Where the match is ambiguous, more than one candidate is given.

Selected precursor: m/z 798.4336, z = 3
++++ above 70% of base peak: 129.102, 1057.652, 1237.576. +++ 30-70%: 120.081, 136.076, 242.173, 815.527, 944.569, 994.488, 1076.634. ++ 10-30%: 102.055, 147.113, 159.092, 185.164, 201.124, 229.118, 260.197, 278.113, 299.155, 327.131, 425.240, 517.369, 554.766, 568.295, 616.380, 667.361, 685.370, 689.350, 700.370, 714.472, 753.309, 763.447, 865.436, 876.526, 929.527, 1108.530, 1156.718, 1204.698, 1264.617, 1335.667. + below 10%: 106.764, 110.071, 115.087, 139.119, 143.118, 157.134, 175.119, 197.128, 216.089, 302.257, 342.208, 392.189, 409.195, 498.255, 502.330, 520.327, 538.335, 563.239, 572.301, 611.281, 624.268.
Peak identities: {"y1": 147.113, "y2": 260.197, "y4": 502.330, "y6": 714.472, "y7": 815.527, "y8": 944.569, "y9": 1057.652, "y10": 1156.718, "b8": 865.436, "b9": 994.488, "b10": 1108.530, "b10^2": 554.766, "b11": 1237.576, "y1-H2O": 129.102, "y9-H2O^2": 520.327, "internal-PND": 327.131, "internal-PNDPEA": 624.268, "immonium E": 102.055}
Proposed sequence: LKPNDPEAENEVLETVLELIK
Confidence: 0.99
Other candidates: none found
Modified residues: none | Molecular formula: C106H177N25O37 | Calculated mass: 2392.2737 Da | Precursor mass error: +2.2 ppm | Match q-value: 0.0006 | Measured neutral mass: 2392.279 Da | Peptide ends: one end was not made by the enzyme | Order taken from the database: L1-A8, V16-L17, E18-L19

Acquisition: Enzymatic digestion was performed using trypsin.